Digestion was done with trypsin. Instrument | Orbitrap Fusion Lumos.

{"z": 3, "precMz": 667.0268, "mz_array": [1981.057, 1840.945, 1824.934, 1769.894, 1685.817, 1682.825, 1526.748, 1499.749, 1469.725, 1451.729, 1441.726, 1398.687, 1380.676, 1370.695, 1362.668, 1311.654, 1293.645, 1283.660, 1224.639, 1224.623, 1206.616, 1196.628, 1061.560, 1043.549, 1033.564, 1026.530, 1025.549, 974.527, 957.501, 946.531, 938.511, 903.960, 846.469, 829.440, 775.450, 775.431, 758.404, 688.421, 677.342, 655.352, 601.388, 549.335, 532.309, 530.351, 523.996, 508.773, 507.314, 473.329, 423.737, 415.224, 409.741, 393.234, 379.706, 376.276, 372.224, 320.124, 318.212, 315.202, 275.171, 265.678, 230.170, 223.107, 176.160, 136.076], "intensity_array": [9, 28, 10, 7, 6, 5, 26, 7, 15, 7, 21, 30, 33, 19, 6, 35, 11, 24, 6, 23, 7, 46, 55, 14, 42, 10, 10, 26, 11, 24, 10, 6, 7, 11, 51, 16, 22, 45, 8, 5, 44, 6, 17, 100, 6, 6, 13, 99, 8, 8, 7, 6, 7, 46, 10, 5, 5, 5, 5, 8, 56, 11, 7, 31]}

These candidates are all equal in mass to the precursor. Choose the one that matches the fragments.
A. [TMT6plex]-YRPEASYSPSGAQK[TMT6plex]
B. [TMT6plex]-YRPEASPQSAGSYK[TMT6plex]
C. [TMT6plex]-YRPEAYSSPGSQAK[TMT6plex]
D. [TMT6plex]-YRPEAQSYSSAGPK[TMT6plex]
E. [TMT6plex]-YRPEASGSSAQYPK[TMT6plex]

D ([TMT6plex]-YRPEAQSYSSAGPK[TMT6plex]).

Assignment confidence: very high
Fragment assignments: 376.276 (y1) | 473.329 (y2) | 530.351 (y3) | 265.678 (y3++) | 601.388 (y4) | 688.421 (y5) | 775.450 (y6) | 938.511 (y7) | 1025.549 (y8) | 1224.639 (y10) | 677.342 (y11++) | 393.234 (b1) | 549.335 (b2) | 275.171 (b2++) | 775.431 (b4) | 846.469 (b5) | 423.737 (b5++) | 974.527 (b6) | 1061.560 (b7) | 1224.623 (b8) | 1311.654 (b9) | 1398.687 (b10) | 1469.725 (b11) | 1526.748 (b12) | 532.309 (b2-NH3) | 758.404 (b4-NH3) | 379.706 (b4-NH3++) | 829.440 (b5-NH3) | 415.224 (b5-NH3++) | 957.501 (b6-NH3) | 1043.549 (b7-H2O) | 1206.616 (b8-H2O) | 1293.645 (b9-H2O) | 1380.676 (b10-H2O) | 946.531 (a6) | 1033.564 (a7) | 1196.628 (a8) | 1283.660 (a9) | 1370.695 (a10) | 1441.726 (a11) | 136.076 (immonium Y) | 230.170 (cleaved tag)